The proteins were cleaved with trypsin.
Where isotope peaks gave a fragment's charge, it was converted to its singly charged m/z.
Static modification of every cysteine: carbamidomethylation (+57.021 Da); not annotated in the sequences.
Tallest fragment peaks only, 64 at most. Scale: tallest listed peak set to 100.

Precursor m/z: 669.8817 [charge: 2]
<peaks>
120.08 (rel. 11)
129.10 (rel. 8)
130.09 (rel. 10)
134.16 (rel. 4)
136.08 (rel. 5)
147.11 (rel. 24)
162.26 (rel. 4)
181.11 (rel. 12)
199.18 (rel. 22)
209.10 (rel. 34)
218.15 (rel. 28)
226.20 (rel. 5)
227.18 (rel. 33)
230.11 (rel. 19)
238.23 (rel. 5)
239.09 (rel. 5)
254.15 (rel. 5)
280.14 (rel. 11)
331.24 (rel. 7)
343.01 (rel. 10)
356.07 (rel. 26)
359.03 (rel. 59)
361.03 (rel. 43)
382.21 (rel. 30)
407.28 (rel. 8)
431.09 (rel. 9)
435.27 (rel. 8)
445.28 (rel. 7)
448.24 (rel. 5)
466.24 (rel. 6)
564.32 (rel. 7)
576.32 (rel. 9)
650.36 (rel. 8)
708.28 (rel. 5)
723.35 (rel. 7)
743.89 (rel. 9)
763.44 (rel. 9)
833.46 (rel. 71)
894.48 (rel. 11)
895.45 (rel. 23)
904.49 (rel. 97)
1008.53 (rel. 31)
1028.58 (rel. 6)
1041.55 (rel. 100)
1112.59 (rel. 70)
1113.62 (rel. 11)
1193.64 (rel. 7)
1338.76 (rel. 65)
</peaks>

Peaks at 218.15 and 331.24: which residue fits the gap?
Taking the difference yields 113.09, in agreement with leucine or isoleucine (L/I), residue mass 113.08.

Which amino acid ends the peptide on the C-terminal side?
Lysine, symbol K.

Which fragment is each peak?
147.11	y1
218.15	y2
331.24	y3
445.28	y4
576.32	y5
833.46	y8
904.49	y9
1041.55	y10
1112.59	y11
227.18	b2
435.27	b4
650.36	b7
763.44	b8
894.48	b9
1008.53	b10
129.10	y1-H2O
130.09	y1-NH3
199.18	a2
407.28	a4
1338.76	p
181.11	internal AH-CO
209.10	internal AH
280.14	internal AHA

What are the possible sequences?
{"LIAHAGSLMNLAK": "confident"}

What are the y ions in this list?
y1, y2, y3, y4, y5, y8, y9, y10 and y11.

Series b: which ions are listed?
b2, b4, b7, b8, b9 and b10.